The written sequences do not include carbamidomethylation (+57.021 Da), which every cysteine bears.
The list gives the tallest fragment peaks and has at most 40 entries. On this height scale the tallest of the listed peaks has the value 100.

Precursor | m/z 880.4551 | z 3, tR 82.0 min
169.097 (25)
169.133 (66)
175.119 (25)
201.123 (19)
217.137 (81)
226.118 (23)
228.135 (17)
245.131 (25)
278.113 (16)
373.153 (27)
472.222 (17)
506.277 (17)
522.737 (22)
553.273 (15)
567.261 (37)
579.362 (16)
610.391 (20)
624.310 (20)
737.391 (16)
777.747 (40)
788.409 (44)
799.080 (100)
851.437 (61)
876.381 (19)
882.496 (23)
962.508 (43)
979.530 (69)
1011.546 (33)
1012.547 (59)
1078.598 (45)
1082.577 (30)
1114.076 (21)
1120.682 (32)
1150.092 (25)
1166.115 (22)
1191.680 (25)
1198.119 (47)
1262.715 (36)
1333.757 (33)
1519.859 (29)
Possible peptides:
- LMPAGM[+15.9949]VCMLSVAALVKNLATYNR | 99%
Elemental formula: C114H195N31O32S4 | Calculated monoisotopic mass: 2638.3467 Da | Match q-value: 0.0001 | Protein match: Transmembrane protein 14 homolog (CG5532, Q9W1K0) | Protein positions: 79-102 | Organism: Drosophila melanogaster | Observed mass: 2638.343 Da
Fragment assignments: 175.119 is y1, 553.273 is y4, 624.310 is y5, 737.391 is y6, 851.437 is y7, 979.530 is y8, 1078.598 is y9, 1191.680 is y10, 1262.715 is y11, 1333.757 is y12, 1519.859 is y14, 882.496 is y16++, 962.508 is y17++, 1114.076 is y20++, 1198.119 is y22++, 799.080 is y22+++, 245.131 is b2, 876.381 is b8, 1166.115 is y22-CH4SO++, 217.137 is a2, 169.097 is int PA, 201.123 is int LS, 226.118 is int PAG, 228.135 is int NL, 278.113 is int YN, 373.153 is int PAGM[+15.9949], 472.222 is int PAGM[+15.9949]V

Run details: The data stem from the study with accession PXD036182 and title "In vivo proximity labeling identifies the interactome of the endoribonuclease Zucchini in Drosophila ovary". The sample derives from Drosophila melanogaster. The sample: material: ovary; genotype: transgenic Zucchini-TurboID; treatment: bait: Zucchini-TurboID; extract: streptavidin-enriched biotinylated peptides. The digestion used trypsin. Fragmentation: HCD; instrument: Orbitrap Eclipse.